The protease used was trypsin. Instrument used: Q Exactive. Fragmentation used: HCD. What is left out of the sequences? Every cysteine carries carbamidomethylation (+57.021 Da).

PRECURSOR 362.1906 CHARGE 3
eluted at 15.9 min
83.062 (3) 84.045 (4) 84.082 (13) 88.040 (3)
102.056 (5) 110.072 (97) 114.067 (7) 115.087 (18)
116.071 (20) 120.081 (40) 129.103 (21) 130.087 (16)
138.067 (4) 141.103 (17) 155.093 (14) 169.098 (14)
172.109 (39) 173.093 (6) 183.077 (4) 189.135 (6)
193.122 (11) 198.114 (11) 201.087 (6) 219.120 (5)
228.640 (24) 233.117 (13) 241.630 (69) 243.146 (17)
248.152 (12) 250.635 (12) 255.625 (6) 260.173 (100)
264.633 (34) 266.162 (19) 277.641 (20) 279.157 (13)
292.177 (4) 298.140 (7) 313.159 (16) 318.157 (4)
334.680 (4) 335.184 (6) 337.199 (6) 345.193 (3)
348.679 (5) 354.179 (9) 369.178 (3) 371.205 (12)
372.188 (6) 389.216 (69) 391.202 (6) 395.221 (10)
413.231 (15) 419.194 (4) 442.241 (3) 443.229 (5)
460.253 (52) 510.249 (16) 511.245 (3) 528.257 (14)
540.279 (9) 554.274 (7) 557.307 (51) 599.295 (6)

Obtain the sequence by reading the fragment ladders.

With m/z 362.1906 and charge 3+, the precursor has a neutral mass of 1083.550 Da.

y series, C-terminal end first, starting from the mass of water plus a proton (19.018):
y? 189.135: +170.117 = perhaps A + V, or G + L/I (order unknown)
y? 260.173: +71.038 = A
y? 389.216: +129.043 = E
y? 460.253: +71.037 = A
y? 557.307: +97.054 = P
Remaining mass between the last y ion and MH+: 527.25 = an unresolved gap

With a proton (1.007) as the starting point, the b ladder from the N-terminus reads:
b2 266.162: +265.155 = perhaps H + K (order unknown)
b3 413.231: +147.069 = F
b4 528.257: +115.026 = D

Reading, N- to C-terminus: [265.155]FDPAEA[170.117] (unresolved stretches are given as masses).

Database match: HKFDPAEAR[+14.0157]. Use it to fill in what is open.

HK weighs 265.154, for the gap of 265.155.
R[+14.0157] weighs 170.117, for the gap of 170.117.
Peptide mass: 1083.546 Da (calculated).

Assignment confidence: very likely
Peak annotations: 84.045 imm E-18; 84.082 imm K-17; 88.040 imm D; 102.056 imm E; 110.072 imm H; 120.081 imm F; 141.103 internal PA-28; 169.098 internal PA; 172.109 y1-17; 173.093 internal AE-28; 183.077 internal AE-18; 189.135 y1; 198.114 b3-18^2+; 201.087 internal AE; 243.146 y2-17; 248.152 b2-18; 255.625 b4-18^2+; 260.173 y2; 264.633 b4^2+; 266.162 b2; 279.157 y5^2+; 298.140 internal PAE; 313.159 b5^2+; 348.679 b6^2+; 369.178 internal PAEA; 371.205 y3-18; 372.188 y3-17; 389.216 y3; 391.202 internal KFD; 395.221 b3-18; 413.231 b3; 442.241 y4-18; 443.229 y4-17; 460.253 y4; 510.249 b4-18; 528.257 b4; 540.279 y5-17; 557.307 y5